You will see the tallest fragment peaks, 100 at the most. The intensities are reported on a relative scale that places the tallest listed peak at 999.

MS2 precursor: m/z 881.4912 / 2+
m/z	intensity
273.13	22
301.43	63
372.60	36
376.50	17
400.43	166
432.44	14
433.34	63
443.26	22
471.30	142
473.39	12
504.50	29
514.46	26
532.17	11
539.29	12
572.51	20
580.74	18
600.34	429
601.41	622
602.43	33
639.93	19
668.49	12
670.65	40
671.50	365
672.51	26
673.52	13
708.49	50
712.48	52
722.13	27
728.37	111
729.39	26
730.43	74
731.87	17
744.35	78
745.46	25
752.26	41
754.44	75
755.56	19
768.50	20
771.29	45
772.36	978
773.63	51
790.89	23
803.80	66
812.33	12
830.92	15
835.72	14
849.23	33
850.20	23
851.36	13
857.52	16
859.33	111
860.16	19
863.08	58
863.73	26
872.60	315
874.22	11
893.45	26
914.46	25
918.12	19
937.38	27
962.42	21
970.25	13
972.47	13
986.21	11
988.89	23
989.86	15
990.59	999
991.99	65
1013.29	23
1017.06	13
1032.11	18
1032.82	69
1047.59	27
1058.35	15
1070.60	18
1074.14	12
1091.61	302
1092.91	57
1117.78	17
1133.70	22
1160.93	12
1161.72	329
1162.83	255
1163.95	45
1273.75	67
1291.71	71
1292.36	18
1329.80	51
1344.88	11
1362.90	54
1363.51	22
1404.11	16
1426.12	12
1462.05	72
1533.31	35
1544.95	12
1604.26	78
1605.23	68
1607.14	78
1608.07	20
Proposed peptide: [TMT6plex]-AVAEATPYQ[Deamidated]PAGK[TMT6plex]
Confidence in the match: near certain, 99%
Mods: a TMT 6/10/11-plex tag on the N-terminus, deamidation on Q9 and a TMT 6/10/11-plex tag on K13 | Molecular formula: C74[13C]8H130N16[15N]2O24 | Error: -2.0 ppm | Matched intensity: 69% | Bond coverage: 11 of 12 | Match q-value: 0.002 | Observed mass: 1760.968 Da
Interpreted peaks:
433.34,y2 +GK[TMT6plex]
504.50,y3 +A
601.41,y4 +P
730.43,y5 +Q[Deamidated]
893.45,y6 +Y
990.59,y7 +P
1091.61,y8 +T
1291.71,y10 +EA
1362.90,y11 +A
301.43,b1 +[TMT6plex]-A
400.43,b2 +V
471.30,b3 +A
600.34,b4 +E
671.50,b5 +A
772.36,b6 +T
1161.72,b9 +PYQ[Deamidated]
1329.80,b11 +PA
712.48,y5-H2O
1273.75,y10-H2O
754.44,b6-H2O
273.13,a1
443.26,a3
572.51,a4
1133.70,a9
872.60,parent-H2O++
602.43,y4 iso1
672.51,b5 iso1
755.56,b6-H2O iso1

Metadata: Proteins were subjected to digestion with trypsin. The mass spectrometer used was Orbitrap Fusion Lumos, with CID as the fragmentation method. Fragments were measured at unit resolution, so match them within 0.5 m/z.